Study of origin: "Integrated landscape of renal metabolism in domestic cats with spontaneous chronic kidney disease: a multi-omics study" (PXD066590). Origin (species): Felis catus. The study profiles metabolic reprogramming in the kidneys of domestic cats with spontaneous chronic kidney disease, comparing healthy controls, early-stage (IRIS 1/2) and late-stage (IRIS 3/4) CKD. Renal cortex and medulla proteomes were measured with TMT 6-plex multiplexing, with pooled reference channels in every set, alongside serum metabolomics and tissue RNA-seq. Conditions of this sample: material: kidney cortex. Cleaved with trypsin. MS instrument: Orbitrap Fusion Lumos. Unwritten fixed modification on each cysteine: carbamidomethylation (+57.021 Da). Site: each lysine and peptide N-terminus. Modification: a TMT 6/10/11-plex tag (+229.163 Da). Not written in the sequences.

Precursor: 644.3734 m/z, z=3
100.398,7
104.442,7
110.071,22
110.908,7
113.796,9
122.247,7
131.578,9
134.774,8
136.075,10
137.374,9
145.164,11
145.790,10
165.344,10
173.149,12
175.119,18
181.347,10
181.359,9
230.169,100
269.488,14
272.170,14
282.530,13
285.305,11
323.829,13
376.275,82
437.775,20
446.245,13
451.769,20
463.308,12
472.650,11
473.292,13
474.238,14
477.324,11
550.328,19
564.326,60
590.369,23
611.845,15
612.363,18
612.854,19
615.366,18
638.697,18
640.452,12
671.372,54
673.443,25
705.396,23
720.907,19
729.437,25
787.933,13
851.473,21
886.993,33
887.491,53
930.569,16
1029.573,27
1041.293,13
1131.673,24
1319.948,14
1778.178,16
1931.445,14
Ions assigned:
y1 +K	376.275
y3 +VD	590.369
y4 +D	705.396
y7 +PQV	1029.573
y9^2 +KA	729.437
b2 +ED	474.238
b4^2 +KA	451.769
b6^2 +PQ	564.326
b8^2 +VD	671.372
b9^2 +V	720.907
y2-18	473.292
a2	446.245
precursor-17^3	638.697
intact tag	230.169
Sequence: EDKAPQVDVDK
Estimated probability: 99%
Chemical formula: C76[13C]12H146N17[15N]3O27; Theoretical neutral mass: 1930.0980 Da; Bond coverage: 7 of 10; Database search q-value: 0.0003; Observed mass: 1930.098 Da; Order not shown by the fragments: E1-D2, K3-A4, P5-Q6